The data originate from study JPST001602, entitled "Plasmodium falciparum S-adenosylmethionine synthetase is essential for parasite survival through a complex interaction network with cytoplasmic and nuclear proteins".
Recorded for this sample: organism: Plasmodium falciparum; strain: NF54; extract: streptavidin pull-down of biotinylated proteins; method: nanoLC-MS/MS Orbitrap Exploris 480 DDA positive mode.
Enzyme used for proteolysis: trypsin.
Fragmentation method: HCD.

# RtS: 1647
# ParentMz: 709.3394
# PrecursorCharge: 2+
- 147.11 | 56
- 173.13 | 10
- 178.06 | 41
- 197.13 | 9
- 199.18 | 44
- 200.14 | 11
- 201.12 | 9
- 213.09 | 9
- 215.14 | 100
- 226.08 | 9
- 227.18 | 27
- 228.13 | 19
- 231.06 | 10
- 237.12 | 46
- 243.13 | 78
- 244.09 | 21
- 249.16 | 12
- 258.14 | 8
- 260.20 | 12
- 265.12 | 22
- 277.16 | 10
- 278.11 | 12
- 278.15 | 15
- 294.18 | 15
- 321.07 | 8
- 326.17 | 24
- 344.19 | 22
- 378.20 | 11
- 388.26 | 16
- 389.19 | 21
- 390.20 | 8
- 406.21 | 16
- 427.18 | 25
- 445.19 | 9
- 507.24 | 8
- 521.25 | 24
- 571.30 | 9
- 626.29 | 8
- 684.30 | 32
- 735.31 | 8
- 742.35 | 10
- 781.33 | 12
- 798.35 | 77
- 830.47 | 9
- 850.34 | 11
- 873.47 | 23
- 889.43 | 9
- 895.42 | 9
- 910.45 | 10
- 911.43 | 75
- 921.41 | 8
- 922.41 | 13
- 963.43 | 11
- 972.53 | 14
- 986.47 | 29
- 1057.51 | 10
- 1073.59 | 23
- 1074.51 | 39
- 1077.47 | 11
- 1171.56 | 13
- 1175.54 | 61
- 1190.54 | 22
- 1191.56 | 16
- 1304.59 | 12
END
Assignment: LETYLNYDQMK 99%
Monoisotopic mass: 1416.6595 Da
Mass error: +3.3 ppm
Matched intensity: 60%
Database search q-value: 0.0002
Order not fixed by the main ion series: none
Assigned peaks: 147.11 [y1]; 200.14 [int(LN-CO)]; 215.14 [a2]; 228.13 [int(LN)]; 237.12 [int(TY-CO)]; 243.13 [b2]; 244.09 [int(DQ)]; 249.16 [int(YL-CO)]; 265.12 [int(TY)]; 277.16 [int(YL)]; 278.11 [int(NY)]; 278.15 [y2]; 326.17 [b3-H2O]; 344.19 [b3]; 378.20 [int(TYL)]; 389.19 [y3-NH3]; 406.21 [y3]; 521.25 [y4]; 684.30 [y5]; 781.33 [y6-NH3]; 798.35 [y6]; 911.43 [y7]; 1074.51 [y8]; 1175.54 [y9]; 1304.59 [y10]